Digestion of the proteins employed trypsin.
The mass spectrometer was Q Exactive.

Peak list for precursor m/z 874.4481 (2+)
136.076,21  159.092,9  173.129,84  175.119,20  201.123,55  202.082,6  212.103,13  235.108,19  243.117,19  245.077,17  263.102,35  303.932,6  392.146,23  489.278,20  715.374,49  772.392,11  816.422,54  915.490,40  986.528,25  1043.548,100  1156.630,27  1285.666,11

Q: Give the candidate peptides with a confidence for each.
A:
- SIFDELGAVTPENLSR [0.99]

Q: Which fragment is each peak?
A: 175.119 is y1, 489.278 is y4, 715.374 is y6, 816.422 is y7, 915.490 is y8, 986.528 is y9, 1043.548 is y10, 1156.630 is y11, 1285.666 is y12, 201.123 is b2, 173.129 is a2, 235.108 is internal FD-CO, 245.077 is internal DE, 263.102 is internal FD, 392.146 is internal FDE